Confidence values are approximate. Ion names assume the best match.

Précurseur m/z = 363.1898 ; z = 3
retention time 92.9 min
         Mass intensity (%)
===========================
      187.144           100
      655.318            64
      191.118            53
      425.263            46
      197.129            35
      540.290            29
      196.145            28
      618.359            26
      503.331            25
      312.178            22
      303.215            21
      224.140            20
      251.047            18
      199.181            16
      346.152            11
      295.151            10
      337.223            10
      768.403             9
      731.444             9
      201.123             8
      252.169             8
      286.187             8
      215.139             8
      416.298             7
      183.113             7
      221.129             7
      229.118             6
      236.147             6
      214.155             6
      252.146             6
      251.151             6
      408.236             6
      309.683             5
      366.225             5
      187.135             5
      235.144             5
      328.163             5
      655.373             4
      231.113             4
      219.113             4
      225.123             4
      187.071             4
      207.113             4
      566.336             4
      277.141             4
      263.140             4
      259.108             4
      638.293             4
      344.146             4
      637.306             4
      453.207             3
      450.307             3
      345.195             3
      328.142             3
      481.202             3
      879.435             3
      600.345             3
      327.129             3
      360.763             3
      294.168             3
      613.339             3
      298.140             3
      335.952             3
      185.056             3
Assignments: 312.178 (y2) | 425.263 (y3) | 540.290 (y4) | 655.318 (y5) | 328.163 (y5++) | 768.403 (y6) | 219.113 (b2) | 294.168 (y2-H2O) | 295.151 (y2-NH3) | 408.236 (y3-NH3) | 637.306 (y5-H2O) | 638.293 (y5-NH3) | 191.118 (a2) | 344.146 (internal LDD) | 481.202 (internal DDLH)
Proposed peptides:
#1 AFTLDDLHR, probability 99%
PTMs: none
Formula: C48H74N14O15
Calculated monoisotopic mass: 1086.5458 Da
Mass error: +1.6 ppm
Explained intensity: 35%
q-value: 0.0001
Protein: Para-aminobenzoate synthetase, putative (CT1712, Q8KBS1)
Organism: Chlorobaculum tepidum
Order not shown by the fragments: A1-F2, H8-R9
Another precursor seems to contribute: QILLDSIKR/3 at m/z 362.56, with 303.215 (y2) | 416.298 (y3) | 503.331 (y4) | 618.359 (y5) | 731.444 (y6)

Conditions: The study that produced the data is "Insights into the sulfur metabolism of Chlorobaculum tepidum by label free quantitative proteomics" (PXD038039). Taxon: Chlorobaculum tepidum TLS. The sample: material: whole cell lysate; time: 20 hours post incubation. The protease used was trypsin. Note that fragmentation was by HCD.